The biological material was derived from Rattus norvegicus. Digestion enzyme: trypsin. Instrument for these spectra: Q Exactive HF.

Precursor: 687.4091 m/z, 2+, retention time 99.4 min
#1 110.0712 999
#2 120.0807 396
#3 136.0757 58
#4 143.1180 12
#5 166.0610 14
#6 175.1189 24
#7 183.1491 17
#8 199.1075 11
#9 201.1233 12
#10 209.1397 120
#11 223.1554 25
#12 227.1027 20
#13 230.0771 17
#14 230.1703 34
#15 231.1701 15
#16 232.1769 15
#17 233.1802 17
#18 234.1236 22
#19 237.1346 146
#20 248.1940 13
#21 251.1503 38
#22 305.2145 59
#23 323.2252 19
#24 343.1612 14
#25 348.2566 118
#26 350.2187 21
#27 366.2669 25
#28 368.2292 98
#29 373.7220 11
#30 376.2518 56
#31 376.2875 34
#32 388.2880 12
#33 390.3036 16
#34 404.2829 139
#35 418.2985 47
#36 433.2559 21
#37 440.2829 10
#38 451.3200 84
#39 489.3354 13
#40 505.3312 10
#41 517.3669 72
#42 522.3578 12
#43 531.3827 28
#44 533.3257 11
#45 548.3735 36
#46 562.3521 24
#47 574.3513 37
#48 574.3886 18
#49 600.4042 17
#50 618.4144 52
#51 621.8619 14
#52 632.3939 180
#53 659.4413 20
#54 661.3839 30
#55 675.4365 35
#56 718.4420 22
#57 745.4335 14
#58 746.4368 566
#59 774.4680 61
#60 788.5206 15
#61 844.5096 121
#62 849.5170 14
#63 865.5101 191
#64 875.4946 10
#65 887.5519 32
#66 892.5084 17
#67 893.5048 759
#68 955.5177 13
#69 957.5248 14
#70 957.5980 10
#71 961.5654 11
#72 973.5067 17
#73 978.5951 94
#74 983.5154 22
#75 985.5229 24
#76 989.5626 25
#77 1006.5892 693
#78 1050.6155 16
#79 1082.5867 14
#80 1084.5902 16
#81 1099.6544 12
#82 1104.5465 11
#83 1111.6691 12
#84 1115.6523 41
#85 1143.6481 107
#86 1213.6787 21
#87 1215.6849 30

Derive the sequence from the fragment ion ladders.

A neutral mass of 1372.804 Da follows from the precursor at m/z 687.4091 with charge 2+.

The b ladder begins at 1.007 (a proton) and is read from the N-terminus:
b1 404.2829: +403.2756 = V with the terminal +304.21
b2 517.3669: +113.0840 = L/I
b3 632.3939: +115.0270 = D
b4 746.4368: +114.0429 = N
b5 893.5048: +147.0680 = F
b6 1006.5892: +113.0844 = L/I
b7 1143.6481: +137.0589 = H
Step from the final b ion to the whole peptide (MH+ - H2O): 212.15 = maybe L/I + V; order not shown

Reading, N- to C-terminus: (tmtpro)-VLDNFLH[212.15] (unresolved stretches are given as masses). Read L as L or I.

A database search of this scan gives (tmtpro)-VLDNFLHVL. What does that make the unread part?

The gap of 212.15 is VL, calculated 212.152.
Whole peptide: calculated 1372.804 Da, measured 1372.804.

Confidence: 99%
Peak annotations: y2 = 231.1701, y3 = 368.2292, b1 = 404.2829, b2 = 517.3669, b3 = 632.3939, b4 = 746.4368, b5 = 893.5048, b6 = 1006.5892, b7 = 1143.6481, b8^2 = 621.8619, y3-H2O = 350.2187, b5-H2O = 875.4946, b6-NH3 = 989.5626, a1 = 376.2875, a4 = 718.4420, a5 = 865.5101, a6 = 978.5951, a7 = 1115.6523, internal HV-CO = 209.1397, internal LH-CO = 223.1554, internal DN = 230.0771, internal HV = 237.1346, internal LH = 251.1503, internal LDN = 343.1612, imm. H = 110.0712, imm. F = 120.0807, cleaved tag = 305.2145